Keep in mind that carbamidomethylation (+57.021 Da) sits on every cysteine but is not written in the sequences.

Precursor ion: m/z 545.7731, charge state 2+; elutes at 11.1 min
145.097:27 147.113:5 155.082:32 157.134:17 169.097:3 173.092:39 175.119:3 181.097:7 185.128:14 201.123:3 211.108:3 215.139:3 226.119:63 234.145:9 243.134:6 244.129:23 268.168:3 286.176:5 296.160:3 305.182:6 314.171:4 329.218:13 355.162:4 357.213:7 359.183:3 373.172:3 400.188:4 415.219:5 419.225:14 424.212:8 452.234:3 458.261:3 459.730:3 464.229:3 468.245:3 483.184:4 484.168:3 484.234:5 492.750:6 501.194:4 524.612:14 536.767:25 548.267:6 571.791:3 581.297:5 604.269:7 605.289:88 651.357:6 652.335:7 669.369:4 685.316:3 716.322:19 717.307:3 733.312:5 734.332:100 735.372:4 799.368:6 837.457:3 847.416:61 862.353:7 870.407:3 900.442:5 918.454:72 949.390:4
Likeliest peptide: ATALEGENASK (confidence 99%)
Chemical formula: C44H75N13O19
Monoisotopic mass: 1089.5302 Da
Precursor error: +1.3 ppm
Share of listed intensity explained: 83%
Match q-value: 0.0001
From protein: RNA recognition motif-containing protein (TGME49_291950, S8GI31)
Protein's organism: Toxoplasma gondii
Stretches of unproven order: A1-T2
Peak labels:
145.097 27 a2
147.113 5 y1
155.082 32 b2-H2O
157.134 17 int(AL-CO)
169.097 3 unassigned
173.092 39 b2
175.119 3 unassigned
181.097 7 unassigned
185.128 14 int(AL)
201.123 3 unassigned
211.108 3 unassigned
215.139 3 int(LE-CO)
226.119 63 b3-H2O
234.145 9 y2
243.134 6 int(LE)
244.129 23 b3
268.168 3 int(TAL-H2O)
286.176 5 int(TAL)
296.160 3 int(ALE-H2O)
305.182 6 y3
314.171 4 int(ALE)
329.218 13 a4
355.162 4 unassigned
357.213 7 b4
359.183 3 unassigned
373.172 3 unassigned
400.188 4 unassigned
415.219 5 int(TALE)
419.225 14 y4
424.212 8 y8^2
452.234 3 unassigned
458.261 3 unassigned
459.730 3 y9^2
464.229 3 unassigned
468.245 3 b5-H2O
483.184 4 unassigned
484.168 3 unassigned
484.234 5 unassigned
492.750 6 unassigned
501.194 4 unassigned
524.612 14 unassigned
536.767 25 parent-H2O^2
548.267 6 y5
571.791 3 unassigned
581.297 5 unassigned
604.269 7 unassigned
605.289 88 y6
651.357 6 unassigned
652.335 7 unassigned
669.369 4 unassigned
685.316 3 unassigned
716.322 19 y7-H2O
717.307 3 y7-NH3
733.312 5 unassigned
734.332 100 y7
735.372 4 unassigned
799.368 6 unassigned
837.457 3 unassigned
847.416 61 y8
862.353 7 unassigned
870.407 3 unassigned
900.442 5 y9-H2O
918.454 72 y9
949.390 4 unassigned

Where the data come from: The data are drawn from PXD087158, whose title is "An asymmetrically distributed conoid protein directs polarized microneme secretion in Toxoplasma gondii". The sample derives from Toxoplasma gondii ME49. Sample conditions: extract: streptavidin enrichment of biotinylated proteins, in-gel tryptic digest. enzyme=trypsin.